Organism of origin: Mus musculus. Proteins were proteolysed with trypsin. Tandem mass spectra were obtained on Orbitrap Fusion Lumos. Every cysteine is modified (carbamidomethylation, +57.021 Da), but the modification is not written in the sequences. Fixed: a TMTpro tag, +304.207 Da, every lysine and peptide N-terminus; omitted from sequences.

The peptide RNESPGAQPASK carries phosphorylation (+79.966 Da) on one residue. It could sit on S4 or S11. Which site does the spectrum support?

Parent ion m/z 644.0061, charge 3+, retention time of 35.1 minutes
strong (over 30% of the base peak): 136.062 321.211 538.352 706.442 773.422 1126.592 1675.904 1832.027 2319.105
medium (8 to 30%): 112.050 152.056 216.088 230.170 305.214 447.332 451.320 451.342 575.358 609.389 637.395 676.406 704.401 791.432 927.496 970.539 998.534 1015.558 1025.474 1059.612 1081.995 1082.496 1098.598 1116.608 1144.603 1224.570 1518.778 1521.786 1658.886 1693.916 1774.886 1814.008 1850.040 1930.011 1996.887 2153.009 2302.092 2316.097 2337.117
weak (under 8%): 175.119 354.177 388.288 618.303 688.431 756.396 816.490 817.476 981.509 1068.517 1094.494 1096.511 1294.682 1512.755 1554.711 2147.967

Fits S4, not S11: y(2) at 538.352, y(3) at 609.389 and y(4) at 706.442. S4 bears the modification, and the peptide is RNES[+79.9663]PGAQPASK.

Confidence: near certain, 99%
Ions assigned: 773.422 -> b(4)-H3PO4, 706.442 -> y(4), 1126.592 -> b(8)-H3PO4, 538.352 -> y(2), 998.534 -> b(7)-H3PO4, 609.389 -> y(3), 704.401 -> b(3), 1059.612 -> y(8), 451.320 -> y(1), 1224.570 -> b(8), 927.496 -> b(6)-H3PO4, 676.406 -> a(3), 1930.011 -> precursor, 305.214 -> whole tag, 1025.474 -> b(6), 575.358 -> b(2), 1096.511 -> b(7), 816.490 -> y(5)-H2O, 1294.682 -> b(10)-H3PO4, 354.177 -> int(PGAQ), 688.431 -> y(4)-H2O, 1068.517 -> a(7), 817.476 -> y(5)-NH3